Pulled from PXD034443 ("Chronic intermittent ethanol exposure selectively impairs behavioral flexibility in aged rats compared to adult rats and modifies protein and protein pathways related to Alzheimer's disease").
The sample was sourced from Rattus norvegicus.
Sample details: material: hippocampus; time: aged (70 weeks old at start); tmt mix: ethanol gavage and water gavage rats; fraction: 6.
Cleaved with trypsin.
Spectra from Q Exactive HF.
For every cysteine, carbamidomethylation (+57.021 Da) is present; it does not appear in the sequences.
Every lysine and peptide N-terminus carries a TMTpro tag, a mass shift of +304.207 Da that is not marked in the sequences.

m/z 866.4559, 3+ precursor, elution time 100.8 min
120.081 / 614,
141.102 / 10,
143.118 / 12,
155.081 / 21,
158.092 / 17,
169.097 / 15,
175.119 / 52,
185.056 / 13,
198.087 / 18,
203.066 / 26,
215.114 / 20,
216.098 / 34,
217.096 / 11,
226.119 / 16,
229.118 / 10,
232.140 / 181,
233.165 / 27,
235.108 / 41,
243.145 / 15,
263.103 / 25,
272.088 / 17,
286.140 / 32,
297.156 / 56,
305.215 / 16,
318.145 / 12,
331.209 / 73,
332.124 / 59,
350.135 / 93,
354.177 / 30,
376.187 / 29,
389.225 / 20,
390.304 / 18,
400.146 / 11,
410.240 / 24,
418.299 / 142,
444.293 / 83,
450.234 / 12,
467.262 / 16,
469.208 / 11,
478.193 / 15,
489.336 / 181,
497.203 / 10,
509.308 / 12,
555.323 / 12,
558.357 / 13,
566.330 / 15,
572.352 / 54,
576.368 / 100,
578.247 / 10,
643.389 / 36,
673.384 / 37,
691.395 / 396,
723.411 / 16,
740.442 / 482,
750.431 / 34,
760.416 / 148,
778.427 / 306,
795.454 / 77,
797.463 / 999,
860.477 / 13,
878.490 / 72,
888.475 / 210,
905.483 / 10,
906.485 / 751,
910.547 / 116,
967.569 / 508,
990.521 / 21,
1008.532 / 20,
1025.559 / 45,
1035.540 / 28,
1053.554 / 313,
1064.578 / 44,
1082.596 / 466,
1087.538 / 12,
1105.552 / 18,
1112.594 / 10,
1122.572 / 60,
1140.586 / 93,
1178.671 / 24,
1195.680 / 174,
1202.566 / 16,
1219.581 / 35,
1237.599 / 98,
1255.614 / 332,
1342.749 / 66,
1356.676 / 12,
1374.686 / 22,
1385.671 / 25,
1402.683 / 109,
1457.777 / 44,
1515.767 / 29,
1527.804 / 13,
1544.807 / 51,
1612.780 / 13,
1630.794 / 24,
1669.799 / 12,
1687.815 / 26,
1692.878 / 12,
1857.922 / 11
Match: LASDSQFSDFLDGLGPAQLVGR
Estimated confidence: very high
Modified residues: only the fixed ones; Chemical formula: C109[13C]7H182N28[15N]2O37; Precursor mass error: +0.0 ppm; Matched intensity: 95%; Cleavages seen: 21 of 21; Protein: Regulating synaptic membrane exocytosis protein 2 (Rims2, Q9JIS1); Residues: 1373-1394; Neutral mass: 2596.346 Da; Order taken from the database: none
Labelled peaks: 175.119: y1 +R, 232.140: y2 +G, 331.209: y3 +V, 444.293: y4 +L, 572.352: y5 +Q, 643.389: y6 +A, 740.442: y7 +P, 797.463: y8 +G, 910.547: y9 +L, 967.569: y10 +G, 1082.596: y11 +D, 1195.680: y12 +L, 1342.749: y13 +F, 1457.777: y14 +D, 1544.807: y15 +S, 418.299: b1 +L, 489.336: b2 +A, 576.368: b3 +S, 691.395: b4 +D, 778.427: b5 +S, 906.485: b6 +Q, 1053.554: b7 +F, 1140.586: b8 +S, 1255.614: b9 +D, 1402.683: b10 +F, 1515.767: b11 +L, 1630.794: b12 +D, 1687.815: b13 +G, 1857.922: b15 +LG, 158.092: y1-NH3, 215.114: y2-NH3, 555.323: y5-NH3, 723.411: y7-NH3, 1064.578: y11-H2O, 558.357: b3-H2O, 673.384: b4-H2O, 760.416: b5-H2O, 888.475: b6-H2O, 1035.540: b7-H2O, 1122.572: b8-H2O, 1237.599: b9-H2O, 1612.780: b12-H2O, 1669.799: b13-H2O, 390.304: a1, 750.431: a5, 878.490: a6, 1025.559: a7, 1112.594: a8, 1374.686: a10, 141.102: int. PA-CO, 155.081: int. GP, 169.097: int. PA, 185.056: int. SD-H2O, 198.087: int. SQ-H2O, 203.066: int. SD, 216.098: int. SQ, 217.096: int. FS-H2O, 226.119: int. GPA, 229.118: int. LD, 235.108: int. FS, 263.103: int. DF, 286.140: int. LDG, 297.156: int. PAQ, 332.124: int. FSD-H2O, 350.135: int. FSD, 354.177: int. GPAQ, 376.187: int. DFL, 410.240: int. PAQL, 478.193: int. DSQF, 497.203: int. FSDF, 509.308: int. PAQLV, 566.330: int. PAQLVG, 120.081: immonium F, 305.215: whole tag